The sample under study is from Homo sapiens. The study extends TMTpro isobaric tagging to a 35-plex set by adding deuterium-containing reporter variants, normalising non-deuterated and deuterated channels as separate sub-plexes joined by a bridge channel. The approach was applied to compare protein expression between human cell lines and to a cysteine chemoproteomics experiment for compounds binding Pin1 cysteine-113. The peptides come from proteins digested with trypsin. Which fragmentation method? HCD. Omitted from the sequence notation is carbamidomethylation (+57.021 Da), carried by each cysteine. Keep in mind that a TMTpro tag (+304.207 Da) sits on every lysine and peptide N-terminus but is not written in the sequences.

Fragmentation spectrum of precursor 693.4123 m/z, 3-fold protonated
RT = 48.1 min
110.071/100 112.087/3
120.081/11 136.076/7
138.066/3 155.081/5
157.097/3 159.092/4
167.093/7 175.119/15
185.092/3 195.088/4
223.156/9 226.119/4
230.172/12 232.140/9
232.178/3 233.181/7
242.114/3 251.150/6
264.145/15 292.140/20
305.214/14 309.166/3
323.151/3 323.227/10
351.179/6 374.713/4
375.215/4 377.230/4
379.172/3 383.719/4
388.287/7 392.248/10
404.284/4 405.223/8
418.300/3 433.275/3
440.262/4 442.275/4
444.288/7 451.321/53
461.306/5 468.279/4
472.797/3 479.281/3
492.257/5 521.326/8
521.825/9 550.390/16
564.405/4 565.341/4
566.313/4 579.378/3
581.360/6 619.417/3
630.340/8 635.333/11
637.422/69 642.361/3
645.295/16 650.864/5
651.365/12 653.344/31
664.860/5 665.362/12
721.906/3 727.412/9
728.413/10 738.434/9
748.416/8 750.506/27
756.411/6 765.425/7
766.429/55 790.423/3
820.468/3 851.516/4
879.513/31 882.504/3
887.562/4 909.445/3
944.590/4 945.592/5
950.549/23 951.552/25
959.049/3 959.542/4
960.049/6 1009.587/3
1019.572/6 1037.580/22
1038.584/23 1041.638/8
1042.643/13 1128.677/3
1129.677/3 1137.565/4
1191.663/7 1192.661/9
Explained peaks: 451.321 is y1; 550.390 is y2; 637.422 is y3; 750.506 is y4; 887.562 is y5; 444.288 is y5^2+; 944.590 is y6; 472.797 is y6^2+; 1041.638 is y7; 521.326 is y7^2+; 1128.677 is y8; 392.248 is b1; 479.281 is b2; 566.313 is b3; 653.344 is b4; 766.429 is b5; 879.513 is b6; 950.549 is b7; 1037.580 is b8; 1191.663 is b10; 664.860 is b11^2+; 619.417 is y3-H2O; 635.333 is b4-H2O; 748.416 is b5-H2O; 1019.572 is b8-H2O; 738.434 is a5; 851.516 is a6; 1009.587 is a8; 155.081 is int. PG; 157.097 is int. SP-CO; 167.093 is int. GH-CO; 185.092 is int. SP; 195.088 is int. GH; 223.156 is int. HI-CO; 242.114 is int. SPG; 251.150 is int. HI; 292.140 is int. PGH; 379.172 is int. SPGH; 405.223 is int. PGHI; 492.257 is int. PGHIS; 110.071 is immonium H; 305.214 is intact tag; 521.825 is y7^2+ iso1; 951.552 is b7 iso1; 1038.584 is b8 iso1; 1129.677 is y8 iso1; 1192.661 is b10 iso1
Peptide matches:
- SSSSLLASPGHISVK (99%)
Modified residues: only the fixed ones
Calculated mass: 2077.2028 Da
Bonds covered: 14 of 14
Species: Homo sapiens
Order not shown by the fragments: none